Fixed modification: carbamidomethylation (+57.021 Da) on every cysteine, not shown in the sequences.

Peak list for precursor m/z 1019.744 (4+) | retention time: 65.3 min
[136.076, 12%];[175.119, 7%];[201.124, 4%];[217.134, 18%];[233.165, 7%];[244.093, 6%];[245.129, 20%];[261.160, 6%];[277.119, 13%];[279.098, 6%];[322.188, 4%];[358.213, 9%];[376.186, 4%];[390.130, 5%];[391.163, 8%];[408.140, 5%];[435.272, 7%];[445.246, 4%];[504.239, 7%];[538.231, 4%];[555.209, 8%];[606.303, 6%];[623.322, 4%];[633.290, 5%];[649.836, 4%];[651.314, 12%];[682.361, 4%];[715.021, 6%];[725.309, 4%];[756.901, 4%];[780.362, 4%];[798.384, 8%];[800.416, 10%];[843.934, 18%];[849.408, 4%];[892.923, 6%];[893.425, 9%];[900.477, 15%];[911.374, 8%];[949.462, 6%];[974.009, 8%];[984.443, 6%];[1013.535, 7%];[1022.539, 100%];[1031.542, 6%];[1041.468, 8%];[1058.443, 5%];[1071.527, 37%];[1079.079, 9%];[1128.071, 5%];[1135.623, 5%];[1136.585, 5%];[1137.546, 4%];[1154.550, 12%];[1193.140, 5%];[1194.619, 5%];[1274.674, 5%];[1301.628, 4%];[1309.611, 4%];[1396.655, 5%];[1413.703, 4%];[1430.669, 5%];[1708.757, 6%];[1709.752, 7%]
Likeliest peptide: LFDQFFGEGLFEYDLLPFLSSTISPYYRQS[+79.9663]LFR
Confidence: 0.55
Other possibilities: LFDQFFGEGLFEYDLLPFLSSTIS[+79.9663]PYYRQSLFR - 0.40
Too few site-determining ions to place the modification firmly.
Protein: Alpha-crystallin A chain (CRYAA, P02489)
Explained peaks for the leading candidate:
[136.076, 12%] "immonium Y";[175.119, 7%] "y1";[201.124, 4%] "int(LS)";[217.134, 18%] "int(PF-CO)";[233.165, 7%] "a2";[244.093, 6%] "int(DQ)";[245.129, 20%] "int(PF)";[261.160, 6%] "b2";[277.119, 13%] "int(FE)";[279.098, 6%] "int(YD)";[322.188, 4%] "y2";[358.213, 9%] "int(LPF)";[376.186, 4%] "b3";[390.130, 5%] "int(EYD-H2O)";[391.163, 8%] "int(FDQ)";[408.140, 5%] "int(EYD)";[435.272, 7%] "y3";[445.246, 4%] "int(PFLS)";[504.239, 7%] "?";[538.231, 4%] "int(FDQF)";[555.209, 8%] "int(FEYD)";[606.303, 6%] "?";[623.322, 4%] "a5";[633.290, 5%] "?";[649.836, 4%] "y10-H3PO4^2";[651.314, 12%] "b5";[682.361, 4%] "?";[715.021, 6%] "?";[725.309, 4%] "?";[756.901, 4%] "y12-H3PO4^2";[780.362, 4%] "?";[798.384, 8%] "b6";[800.416, 10%] "y13-H3PO4^2";[843.934, 18%] "y14-H3PO4^2";[849.408, 4%] "y13^2";[892.923, 6%] "y14^2";[893.425, 9%] "y14^2 isotope";[900.477, 15%] "y15-H3PO4^2";[911.374, 8%] "?";[949.462, 6%] "y15^2";[974.009, 8%] "y16-H3PO4^2";[984.443, 6%] "b8";[1013.535, 7%] "?";[1022.539, 100%] "y17-H3PO4^2";[1031.542, 6%] "?";[1041.468, 8%] "b9";[1058.443, 5%] "?";[1071.527, 37%] "y17^2";[1079.079, 9%] "y18-H3PO4^2";[1128.071, 5%] "y18^2";[1135.623, 5%] "y19-H3PO4^2";[1136.585, 5%] "?";[1137.546, 4%] "?";[1154.550, 12%] "b10";[1193.140, 5%] "y20-H3PO4^2";[1194.619, 5%] "?";[1274.674, 5%] "y21-H3PO4^2";[1301.628, 4%] "b11";[1309.611, 4%] "y9";[1396.655, 5%] "y10";[1413.703, 4%] "?";[1430.669, 5%] "b12";[1708.757, 6%] "b14";[1709.752, 7%] "b14 isotope"

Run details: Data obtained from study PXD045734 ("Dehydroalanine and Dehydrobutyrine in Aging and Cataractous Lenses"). The sample under study is from Homo sapiens. Sample details: material: lens fiber cells; extract: urea-soluble fraction. Protein digestion was performed with trypsin. Instrument: Q Exactive, HCD.